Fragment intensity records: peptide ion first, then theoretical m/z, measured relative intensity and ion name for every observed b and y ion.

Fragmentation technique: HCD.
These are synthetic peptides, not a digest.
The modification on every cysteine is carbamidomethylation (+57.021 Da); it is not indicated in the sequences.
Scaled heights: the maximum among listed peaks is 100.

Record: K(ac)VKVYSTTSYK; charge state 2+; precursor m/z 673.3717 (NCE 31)
147.113	34	y1
270.181	50	b2
310.176	36	y2
397.208	20	y3
398.276	12	b3
497.345	29	b4
498.256	14	y4
538.785	37	y9++
588.319	6	y10++
599.304	13	y5
660.408	8	b5
686.336	27	y6
747.440	6	b6
848.488	8	b7
849.399	77	y7
948.467	71	y8
1036.567	11	b9
1076.562	100	y9
1175.631	15	y10
1199.631	6	b10

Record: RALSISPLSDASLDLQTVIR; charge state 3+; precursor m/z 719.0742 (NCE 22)
175.119	20	y1
288.203	40	y2
488.319	40	y4
520.790	20	b10++
541.346	20	b5
556.309	40	b11++
599.825	40	b12++
616.378	40	y5
628.378	40	b6
713.880	40	b14++
729.462	40	y6
834.452	20	b16++
844.489	100	y7
957.573	40	y8
1044.605	40	y9

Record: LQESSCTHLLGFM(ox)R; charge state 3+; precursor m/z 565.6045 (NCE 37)
175.119	41	y1
242.150	97	b2
322.154	9	y2
371.193	7	b3
445.239	34	y7++
469.223	9	y3
495.763	10	y8++
526.244	81	y4
575.778	17	y9++
619.294	26	y10++
639.328	100	y5
662.810	41	y11++
727.332	29	y12++
752.412	67	y6
791.361	5	y13++
889.471	34	y7
943.394	3	b8
990.519	16	y8
1150.550	7	y9

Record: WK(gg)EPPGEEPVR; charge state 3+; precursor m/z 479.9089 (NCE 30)
175.119	30	y1
186.124	18	y3++
274.187	7	y2
279.637	3	b3++
328.164	16	b4++
371.240	100	y3
376.690	4	b5++
392.203	12	y7++
405.201	3	b6++
429.224	14	b2
440.730	14	y8++
500.283	53	y4
558.267	43	b3
629.325	23	y5
655.320	28	b4
686.347	79	y6
752.373	2	b5
783.400	29	y7
809.394	21	b6
880.452	6	y8
938.437	13	b7

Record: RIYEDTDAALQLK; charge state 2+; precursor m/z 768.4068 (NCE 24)
147.113	36	y1
260.197	83	y2
388.255	43	y3
482.722	22	b8++
501.340	21	y4
518.241	42	b9++
562.298	20	b4
572.377	12	y5
574.783	47	b10++
638.812	26	b11++
643.414	70	y6
677.325	59	b5
695.354	15	b12++
859.488	50	y8
893.400	85	b7
964.437	31	b8
974.515	9	y9
1035.474	100	b9
1148.558	77	b10
1276.617	89	b11
1379.705	9	y12
1389.701	51	b12

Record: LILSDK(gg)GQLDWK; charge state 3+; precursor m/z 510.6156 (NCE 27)
147.113	15	y1
227.175	33	b2
333.192	36	y2
340.259	2	b3
448.219	12	y3
494.764	9	y7++
552.278	9	y8++
561.303	11	y4
595.794	32	y9++
599.327	2	b10++
652.336	100	y10++
689.362	3	y5
708.878	10	y11++
746.383	20	y6
988.521	3	y7
1103.548	5	y8
1190.580	4	y9

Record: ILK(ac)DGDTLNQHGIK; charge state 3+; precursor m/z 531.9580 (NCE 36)
147.113	84	y1
227.175	30	b2
260.197	15	y2
317.218	93	y3
397.281	33	b3
454.277	62	y4
455.759	26	y8++
541.783	14	y10++
599.297	33	y11++
684.356	41	b6
696.379	100	y6
809.463	42	y7
910.510	55	y8
1025.537	14	y9
1082.559	61	y10
1197.586	84	y11

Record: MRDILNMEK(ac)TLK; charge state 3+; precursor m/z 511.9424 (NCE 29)
147.113	19	y1
202.092	1	b3++
258.634	3	b4++
260.197	10	y2
266.179	1	y4++
288.149	2	b2
315.176	1	b5++
361.245	20	y3
372.197	6	b6++
396.220	9	y6++
403.176	29	b3
437.717	2	b7++
453.242	3	y7++
516.260	100	b4
531.350	68	y4
629.344	56	b5
660.393	68	y5
701.890	1	y11++
743.387	65	b6
791.433	48	y6
874.427	7	b7
905.476	36	y7
1003.470	9	b8

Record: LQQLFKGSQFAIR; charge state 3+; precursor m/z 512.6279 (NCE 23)
242.150	30	b2
359.240	2	y3
370.208	5	b3
453.761	3	y8++
483.293	2	b4
506.309	5	y4
527.296	12	y9++
583.838	21	y10++
630.361	2	b5
634.367	1	y5
647.867	100	y11++
711.896	7	y12++
778.421	3	y7

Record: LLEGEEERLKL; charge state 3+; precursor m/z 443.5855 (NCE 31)
132.102	18	y1
227.175	36	b2
260.197	21	y2
329.716	4	y5++
373.281	3	y3
394.237	9	y6++
458.759	7	y7++
487.269	44	y8++
529.382	17	y4
551.791	54	y9++
599.327	4	b10++
608.333	30	y10++
658.425	39	y5
787.467	59	y6
916.510	20	y7
973.531	100	y8
1102.574	20	y9

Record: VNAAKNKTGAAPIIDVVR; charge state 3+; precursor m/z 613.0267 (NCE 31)
175.119	7	y1
214.119	33	b2
274.187	2	y2
285.156	18	b3
356.193	5	b4
373.256	14	y3
406.255	69	y7++
414.240	3	b8++
441.774	6	y8++
442.751	1	b9++
478.270	1	b10++
484.288	1	b5
488.283	18	y4
513.788	8	b11++
562.315	3	b12++
598.331	3	b6
601.367	49	y5
618.857	4	b13++
620.375	2	y12++
677.396	5	y13++
714.451	20	y6
726.426	3	b7
732.912	4	b15++
741.444	11	y14++
776.962	12	y15++
811.504	100	y7
827.473	1	b8
869.502	10	y17++
882.541	13	y8
953.578	4	y9
955.532	3	b10
1010.599	14	y10
1026.569	14	b11
1111.647	8	y11
1239.742	2	y12
1353.785	1	y13

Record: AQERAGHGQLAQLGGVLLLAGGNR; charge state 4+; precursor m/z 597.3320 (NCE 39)
175.119	17	y1
200.103	3	b2
289.162	1	y2
346.183	9	y3
375.686	1	b7++
403.205	73	y4
416.546	2	b12+++
468.226	36	b9++
474.242	97	y5
485.247	3	b4
524.768	32	b10++
525.278	16	b16+++
556.284	2	b5
560.286	44	b11++
587.326	69	y6
613.305	3	b6
624.316	86	b12++
680.858	26	b13++
700.410	36	y7
709.368	20	b14++
737.879	100	b15++
750.364	11	b7
787.413	40	b16++
807.386	5	b8
813.494	12	y8
843.955	13	b17++
900.497	1	b18++
935.444	6	b9
1048.528	6	b10
1119.565	10	b11
1247.624	3	b12

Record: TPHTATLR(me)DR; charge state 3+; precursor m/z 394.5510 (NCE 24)
175.119	10	y1
199.108	14	b2
373.219	14	y6++
423.743	79	y7++
492.273	100	y8++
540.799	14	y9++

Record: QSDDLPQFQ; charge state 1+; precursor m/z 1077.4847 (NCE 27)
147.076	1	y1
294.145	12	y2
422.203	2	y3
446.152	4	b4
519.256	100	y4
559.236	7	b5
632.340	4	y5
656.289	2	b6
784.347	3	b7
931.416	4	b8